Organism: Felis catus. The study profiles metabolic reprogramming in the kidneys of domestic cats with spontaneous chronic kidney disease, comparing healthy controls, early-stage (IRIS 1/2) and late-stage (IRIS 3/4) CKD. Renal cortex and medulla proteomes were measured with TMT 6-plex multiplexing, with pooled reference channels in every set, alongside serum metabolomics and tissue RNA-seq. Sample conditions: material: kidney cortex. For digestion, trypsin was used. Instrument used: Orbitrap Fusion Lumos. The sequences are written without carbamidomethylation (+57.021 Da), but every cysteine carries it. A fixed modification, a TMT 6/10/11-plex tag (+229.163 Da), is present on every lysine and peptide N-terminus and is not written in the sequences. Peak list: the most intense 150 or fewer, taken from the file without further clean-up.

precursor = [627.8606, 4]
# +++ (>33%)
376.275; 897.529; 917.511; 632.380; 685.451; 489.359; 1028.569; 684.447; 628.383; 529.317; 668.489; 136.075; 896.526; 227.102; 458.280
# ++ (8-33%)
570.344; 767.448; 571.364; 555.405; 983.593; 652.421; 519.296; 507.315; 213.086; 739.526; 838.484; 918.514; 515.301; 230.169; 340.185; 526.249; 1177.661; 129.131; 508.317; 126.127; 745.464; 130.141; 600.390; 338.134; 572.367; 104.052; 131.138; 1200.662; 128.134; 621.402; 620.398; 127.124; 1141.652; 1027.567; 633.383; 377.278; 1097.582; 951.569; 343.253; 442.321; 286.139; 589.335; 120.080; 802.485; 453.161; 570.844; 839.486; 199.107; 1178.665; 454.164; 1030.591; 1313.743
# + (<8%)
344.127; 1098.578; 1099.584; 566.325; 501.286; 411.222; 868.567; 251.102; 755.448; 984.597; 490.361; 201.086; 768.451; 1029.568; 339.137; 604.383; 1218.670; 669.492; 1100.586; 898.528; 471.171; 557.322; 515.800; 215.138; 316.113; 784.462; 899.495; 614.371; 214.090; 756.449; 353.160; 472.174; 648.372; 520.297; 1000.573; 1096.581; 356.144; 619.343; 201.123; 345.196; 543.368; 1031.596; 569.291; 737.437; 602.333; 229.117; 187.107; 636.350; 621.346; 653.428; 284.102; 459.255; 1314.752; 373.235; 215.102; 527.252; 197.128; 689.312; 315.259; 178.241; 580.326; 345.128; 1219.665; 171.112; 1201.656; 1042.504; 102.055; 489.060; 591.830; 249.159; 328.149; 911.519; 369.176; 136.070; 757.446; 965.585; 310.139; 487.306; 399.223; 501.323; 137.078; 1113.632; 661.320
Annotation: imm. E at 102.055 | reporter ion at 126.127 | reporter ion at 127.124 | reporter ion at 128.134 | reporter ion at 129.131 | reporter ion at 130.141 | reporter ion at 131.138 | imm. Y at 136.075 | imm. Y isotope at 137.078 | intact tag at 230.169 | internal LGD at 286.139 | internal IPE at 340.185 | y1+ at 376.275 | y1+ isotope at 377.278 | internal ILGD at 399.223 | internal PELA at 411.222 | y2+ at 489.359 | y2+ isotope at 490.361 | b3-H2O+ at 501.286 | b3+ at 519.296 | b3+ isotope at 520.297 | internal PELAD at 526.249 | internal PELAD isotope at 527.252 | y8-H2O++ at 580.326 | y8++ at 589.335 | a4+ at 604.383 | b4-H2O+ at 614.371 | b4+ at 632.380 | b4+ isotope at 633.383 | y3+ at 652.421 | y3+ isotope at 653.428 | internal PELADY at 689.312 | b5+ at 745.464 | y4+ at 767.448 | y4+ isotope at 768.451 | b6+ at 802.485 | y5+ at 838.484 | y5+ isotope at 839.486 | b7-H2O+ at 899.495 | b7+ at 917.511 | b7+ isotope at 918.514 | y6+ at 951.569 | b8+ at 1030.591 | b8+ isotope at 1031.596 | b9-H2O+ at 1113.632 | y8+ at 1177.661 | y8+ isotope at 1178.665 | b10-H2O+ at 1200.662 | b10-H2O+ isotope at 1201.656 | b10+ at 1218.670 | b10+ isotope at 1219.665 | b11-H2O+ at 1313.743 | b11-H2O+ isotope at 1314.752
Shortlist:
* TSTILGDITSIPELADYIK (99%)
PTMs: only the fixed ones | Formula: C108[13C]8H192N22[15N]2O36 | Calculated mass: 2507.4140 Da | Error: -0.3 ppm | Cleavages seen: 14 of 18 | Protein match: PH domain-containing protein (FERMT2, A0ABI7WSG6) | Location: 373-391 | Organism: Felis catus